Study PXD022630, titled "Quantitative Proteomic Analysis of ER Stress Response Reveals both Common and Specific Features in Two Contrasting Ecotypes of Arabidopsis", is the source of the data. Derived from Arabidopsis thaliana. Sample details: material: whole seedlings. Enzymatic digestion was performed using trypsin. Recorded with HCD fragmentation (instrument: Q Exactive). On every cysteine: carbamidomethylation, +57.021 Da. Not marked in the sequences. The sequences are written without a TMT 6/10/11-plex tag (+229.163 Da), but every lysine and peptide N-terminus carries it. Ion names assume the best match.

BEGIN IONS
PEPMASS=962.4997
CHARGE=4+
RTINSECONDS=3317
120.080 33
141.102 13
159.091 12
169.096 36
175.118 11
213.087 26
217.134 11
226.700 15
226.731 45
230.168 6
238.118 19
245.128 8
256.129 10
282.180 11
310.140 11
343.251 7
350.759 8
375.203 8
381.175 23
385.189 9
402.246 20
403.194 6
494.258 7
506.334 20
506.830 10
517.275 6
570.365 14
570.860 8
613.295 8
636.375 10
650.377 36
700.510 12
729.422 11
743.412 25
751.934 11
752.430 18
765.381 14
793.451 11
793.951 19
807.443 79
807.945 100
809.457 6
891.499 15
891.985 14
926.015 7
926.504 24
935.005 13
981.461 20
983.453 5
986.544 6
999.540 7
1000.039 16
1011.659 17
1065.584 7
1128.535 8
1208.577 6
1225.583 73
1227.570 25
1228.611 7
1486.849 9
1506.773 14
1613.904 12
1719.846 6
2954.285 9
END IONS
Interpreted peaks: 175.118: y1 | 402.246: y3 | 517.275: y4 | 765.381: y6 | 981.461: y8 | 1128.535: y9 | 1225.583: y10 | 613.295: y10++ | 1506.773: y13 | 343.251: b1 | 700.510: b2 | 350.759: b2++ | 1011.659: b5 | 506.334: b5++ | 570.365: b6++ | 650.377: b7++ | 743.412: b8++ | 1613.904: b9 | 807.443: b9++ | 891.499: b11++ | 935.005: b12++ | 926.015: b12-H2O++ | 926.504: b12-NH3++ | 999.540: b13-H2O++ | 1000.039: b13-NH3++ | 141.102: internal PA-CO | 169.096: internal PA | 213.087: internal PD | 217.134: internal PF-CO | 238.118: internal PAS-H2O | 245.128: internal PF | 256.129: internal PAS | 282.180: internal PAL | 310.140: internal PDP | 381.175: internal PDPA | 403.194: internal PASF | 494.258: internal PDPAL | 120.080: imm. F | 159.091: imm. W | 230.168: cleaved tag | 506.830: b5++ iso1 | 570.860: b6++ iso1 | 807.945: b9++ iso1
Best candidate: LKPVDQCWQPASFLPDPALPFSEFTDQVR
Confidence: secure, 99%
Alternatives: n/a
Modifications: only the fixed ones
Formula: C172[13C]8H270N40[15N]2O49S
Monoisotopic mass: 3845.9857 Da
Precursor error: -4.1 ppm
Share of listed intensity explained: 76%
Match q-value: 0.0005
Precursor neutral mass: 3845.970 Da
Specificity: one end was not made by the enzyme
Order not fixed by the main ion series: P3-D5, P10-A11, F13-D16, P17-L19, S22-E23, F24-T25, Q27-V28